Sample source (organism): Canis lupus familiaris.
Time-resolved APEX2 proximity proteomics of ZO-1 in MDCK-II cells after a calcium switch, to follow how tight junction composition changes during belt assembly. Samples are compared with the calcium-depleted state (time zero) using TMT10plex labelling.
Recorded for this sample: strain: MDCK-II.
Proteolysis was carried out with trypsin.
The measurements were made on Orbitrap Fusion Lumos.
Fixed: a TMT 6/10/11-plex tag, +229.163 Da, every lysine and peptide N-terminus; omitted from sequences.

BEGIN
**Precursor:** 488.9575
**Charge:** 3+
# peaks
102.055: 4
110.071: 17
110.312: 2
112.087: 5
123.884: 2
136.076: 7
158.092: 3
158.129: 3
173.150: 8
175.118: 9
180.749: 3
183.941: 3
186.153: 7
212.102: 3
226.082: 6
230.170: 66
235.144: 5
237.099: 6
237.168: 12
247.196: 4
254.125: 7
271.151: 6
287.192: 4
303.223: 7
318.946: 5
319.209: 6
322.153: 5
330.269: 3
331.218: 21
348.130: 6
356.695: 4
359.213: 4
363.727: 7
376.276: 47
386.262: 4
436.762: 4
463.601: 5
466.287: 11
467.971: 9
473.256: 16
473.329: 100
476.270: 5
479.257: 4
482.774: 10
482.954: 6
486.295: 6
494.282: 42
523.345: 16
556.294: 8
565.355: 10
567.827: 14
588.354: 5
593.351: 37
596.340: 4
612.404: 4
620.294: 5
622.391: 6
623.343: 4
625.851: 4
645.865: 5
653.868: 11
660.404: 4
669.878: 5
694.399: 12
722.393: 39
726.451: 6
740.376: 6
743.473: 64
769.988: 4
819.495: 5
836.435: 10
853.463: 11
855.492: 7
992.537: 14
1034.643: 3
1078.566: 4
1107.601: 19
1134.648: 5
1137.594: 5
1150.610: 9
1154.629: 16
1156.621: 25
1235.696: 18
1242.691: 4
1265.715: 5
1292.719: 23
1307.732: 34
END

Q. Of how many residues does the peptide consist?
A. The peptide has 8 residues.

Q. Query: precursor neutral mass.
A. 1463.851 Da [(m/z − 1.00728) × 3].

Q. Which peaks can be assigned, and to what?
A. y2 at 473.329, intact tag at 230.170, y4 at 743.473, y1 at 376.276, b2 at 494.282, b4 at 722.393, b3 at 593.351, b1 at 331.218, b6 at 992.537, y7++ at 567.827, y2++ at 237.168, a4 at 694.399, a2 at 466.287, a3 at 565.355, b5 at 836.435, y5-NH3 at 855.492, y4-NH3++ at 363.727, a1 at 303.223, Imm-Y at 136.076, int. NR at 271.151, prec-H2O+++ at 482.954, y6++ at 486.295, y4-NH3 at 726.451, b2-H2O at 476.270, Imm-R-NH3 at 112.087, y7 at 1134.648, y3-NH3 at 612.404, y5++ at 436.762, Imm-E at 102.055

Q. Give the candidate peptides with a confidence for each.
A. TYVENRPK
Confidence: firm